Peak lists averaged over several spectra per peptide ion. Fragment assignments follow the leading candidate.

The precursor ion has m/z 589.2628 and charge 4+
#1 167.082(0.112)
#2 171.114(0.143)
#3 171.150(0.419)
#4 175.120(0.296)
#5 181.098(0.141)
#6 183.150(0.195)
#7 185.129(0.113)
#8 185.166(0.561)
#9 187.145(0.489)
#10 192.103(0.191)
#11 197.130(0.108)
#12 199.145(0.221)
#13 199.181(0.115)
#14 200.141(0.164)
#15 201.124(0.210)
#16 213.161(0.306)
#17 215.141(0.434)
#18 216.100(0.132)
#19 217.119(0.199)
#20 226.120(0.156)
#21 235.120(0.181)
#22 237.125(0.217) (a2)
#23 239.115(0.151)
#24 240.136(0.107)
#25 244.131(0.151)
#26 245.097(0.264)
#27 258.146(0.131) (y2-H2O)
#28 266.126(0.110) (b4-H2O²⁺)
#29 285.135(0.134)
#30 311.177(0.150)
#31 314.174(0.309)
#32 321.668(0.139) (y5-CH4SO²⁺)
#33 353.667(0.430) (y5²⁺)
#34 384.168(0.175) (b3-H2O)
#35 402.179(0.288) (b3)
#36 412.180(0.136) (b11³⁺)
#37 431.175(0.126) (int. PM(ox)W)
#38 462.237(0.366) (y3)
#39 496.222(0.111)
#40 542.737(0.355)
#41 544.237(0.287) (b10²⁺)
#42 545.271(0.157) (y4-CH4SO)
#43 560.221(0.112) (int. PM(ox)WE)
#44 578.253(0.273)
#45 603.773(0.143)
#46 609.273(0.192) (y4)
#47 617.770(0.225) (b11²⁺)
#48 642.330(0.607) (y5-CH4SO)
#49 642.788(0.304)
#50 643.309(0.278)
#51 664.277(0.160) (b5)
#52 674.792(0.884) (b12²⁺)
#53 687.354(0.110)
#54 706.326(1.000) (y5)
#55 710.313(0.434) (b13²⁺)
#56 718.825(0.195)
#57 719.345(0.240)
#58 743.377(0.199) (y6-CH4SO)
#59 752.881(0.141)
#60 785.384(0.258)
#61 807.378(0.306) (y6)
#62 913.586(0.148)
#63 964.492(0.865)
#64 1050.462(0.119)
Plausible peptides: {"YTHFDAGTHGFNAQTPM(ox)WEK": "98%"}
Molecular formula: C106H144N28O32S
Theoretical neutral mass: 2353.0222 Da
Explained intensity: 41%
Protein match: UPF0304 protein YfbU (yfbU, P0A8W8)
Residues: 117-136
Taxon: Escherichia coli

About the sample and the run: The sample comes from Escherichia coli. Fragmentation technique: HCD.